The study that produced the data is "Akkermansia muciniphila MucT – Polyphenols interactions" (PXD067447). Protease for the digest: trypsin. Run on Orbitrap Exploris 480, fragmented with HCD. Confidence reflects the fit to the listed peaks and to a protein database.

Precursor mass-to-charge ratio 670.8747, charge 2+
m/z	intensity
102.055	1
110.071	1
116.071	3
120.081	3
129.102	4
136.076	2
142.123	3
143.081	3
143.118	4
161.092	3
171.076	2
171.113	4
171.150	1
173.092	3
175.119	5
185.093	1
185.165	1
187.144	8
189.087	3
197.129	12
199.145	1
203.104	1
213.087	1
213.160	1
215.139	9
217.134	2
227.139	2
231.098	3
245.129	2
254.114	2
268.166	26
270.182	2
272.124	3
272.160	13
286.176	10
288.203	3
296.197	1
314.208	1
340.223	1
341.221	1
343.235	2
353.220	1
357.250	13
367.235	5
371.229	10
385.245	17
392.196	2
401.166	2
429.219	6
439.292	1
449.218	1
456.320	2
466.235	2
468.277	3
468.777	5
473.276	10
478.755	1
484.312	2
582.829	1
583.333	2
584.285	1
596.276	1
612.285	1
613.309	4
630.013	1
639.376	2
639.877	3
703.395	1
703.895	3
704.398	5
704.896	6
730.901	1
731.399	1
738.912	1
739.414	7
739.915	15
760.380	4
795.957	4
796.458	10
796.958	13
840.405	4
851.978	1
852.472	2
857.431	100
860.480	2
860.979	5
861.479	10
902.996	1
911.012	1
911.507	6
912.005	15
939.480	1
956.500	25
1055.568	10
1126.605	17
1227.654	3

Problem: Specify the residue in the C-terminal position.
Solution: Arginine (R)

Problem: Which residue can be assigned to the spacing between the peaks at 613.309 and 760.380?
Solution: Gap: 147.071 | Match: phenylalanine (F) | Residue mass: 147.068

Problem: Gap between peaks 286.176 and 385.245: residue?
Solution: The separation is 99.069, consistent with valine (V) at residue mass 99.068.

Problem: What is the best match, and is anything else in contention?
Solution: ITAVVPFFGYAR, 99%

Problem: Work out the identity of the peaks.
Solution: y(1) at 175.119, y(5) at 613.309, y(6) at 760.380, y(7) at 857.431, y(7) 2+ at 429.219, y(8) at 956.500, y(8) 2+ at 478.755, y(9) at 1055.568, y(10) at 1126.605, y(11) at 1227.654, b(2) at 215.139, b(3) at 286.176, b(4) at 385.245, b(5) at 484.312, y(3)-NH3 at 392.196, y(4)-NH3 at 449.218, y(7)-NH3 at 840.405, y(8)-NH3 at 939.480, b(2)-H2O at 197.129, b(3)-H2O at 268.166, b(4)-H2O at 367.235, a(2) at 187.144, a(4) at 357.250, a(5) at 456.320, int. AV-CO at 143.118, int. AV at 171.113, int. VV-CO at 171.150, int. TA at 173.092, int. VV at 199.145, int. PF-CO at 217.134, int. PF at 245.129, int. AVV at 270.182, int. TAV at 272.160, int. VVP at 296.197, int. TAVV at 371.229, int. PFFGY at 612.285, imm. F at 120.081, imm. Y at 136.076